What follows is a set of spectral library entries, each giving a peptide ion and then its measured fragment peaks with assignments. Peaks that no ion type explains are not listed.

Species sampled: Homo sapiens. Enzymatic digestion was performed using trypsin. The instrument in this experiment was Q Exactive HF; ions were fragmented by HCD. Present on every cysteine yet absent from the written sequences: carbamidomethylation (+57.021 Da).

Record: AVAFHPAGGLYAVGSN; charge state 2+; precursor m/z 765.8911
{136.08, 1000} [imm(Y)]
{133.06, 658} [y1]
{1155.59, 346} [b12]
{110.07, 339} [imm(H)]
{921.49, 285} [b10]
{1084.56, 257} [b11]
{259.10, 234} [y3-H2O]
{120.08, 233} [imm(F)]
{526.28, 188} [b5]
{220.09, 188} [y2]
{277.12, 188} [y3]
{171.11, 145} [b2]
{235.11, 145} [internal-YA]
{203.07, 120} [y2-NH3]
{498.28, 120} [a5]
{244.13, 113} [internal-VGS]
{207.11, 105} [internal-YA-CO]
{242.15, 105} [b3]
{143.12, 102} [a2]
{202.08, 93} [y2-H2O]
{1254.66, 82} [b13]
{157.10, 69} [internal-VG]
Confidence: 99%

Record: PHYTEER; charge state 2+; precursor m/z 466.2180
{697.31, 1000} [y5]
{235.12, 859} [b2]
{110.07, 765} [imm(H)]
{304.16, 416} [y2]
{534.25, 340} [y4]
{175.12, 320} [y1]
{417.69, 264} [y6++]
{207.12, 261} [a2]
{301.13, 170} [internal-HY]
{834.37, 150} [y6]
{273.13, 135} [internal-HY-CO]
{680.28, 78} [y5-NH3]
{112.09, 68} [imm(R-NH3)]
{217.11, 46} [b2-H2O]
Confidence: 98%

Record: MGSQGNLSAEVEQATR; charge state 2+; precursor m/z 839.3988
{990.48, 1000} [y9]
{903.45, 378} [y8]
{1274.63, 322} [y12]
{1103.56, 263} [y10]
{832.42, 216} [y7]
{175.12, 212} [y1]
{604.30, 207} [y5]
{703.37, 198} [y6]
{475.27, 178} [y4]
{189.07, 128} [b2]
{1217.60, 123} [y11]
{347.20, 101} [y3]
{276.17, 87} [y2]
{216.10, 85} [internal-SQ]
{558.20, 82} [b6-NH3]
{276.10, 63} [b3]
{255.11, 61} [internal-GSQ-H2O]
{671.29, 59} [b7-NH3]
{386.15, 57} [b4-H2O]
{273.12, 57} [internal-GSQ]
{972.47, 50} [y9-H2O]
{688.31, 49} [b7]
Confidence: 99%

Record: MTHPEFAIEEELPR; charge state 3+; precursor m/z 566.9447
{120.08, 1000} [imm(F)]
{175.12, 864} [y1]
{772.38, 826} [y6]
{272.17, 776} [y2]
{814.35, 723} [b7]
{643.34, 723} [y5]
{514.30, 473} [y4]
{385.26, 416} [y3]
{110.07, 409} [imm(H)]
{255.14, 382} [y2-NH3]
{754.37, 342} [y6-H2O]
{370.16, 291} [b3]
{743.31, 243} [b6]
{927.44, 151} [b8]
{625.33, 140} [y5-H2O]
{445.21, 136} [internal-PEFA]
Confidence: 99%

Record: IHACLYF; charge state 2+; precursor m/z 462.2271
{136.08, 1000} [imm(Y)]
{120.08, 775} [imm(F)]
{166.09, 318} [y1]
{482.22, 296} [b4]
{251.15, 215} [b2]
{110.07, 186} [imm(H)]
{595.30, 184} [b5]
{322.19, 123} [b3]
{567.31, 115} [a5]
{246.13, 66} [internal-CL-CO]
{209.10, 55} [internal-HA]
{329.15, 54} [y2]
{133.04, 43} [imm(C(cam))]
{274.12, 34} [internal-CL]
{369.13, 34} [internal-HAC]
{345.16, 27} [internal-ACL]
Confidence: 95%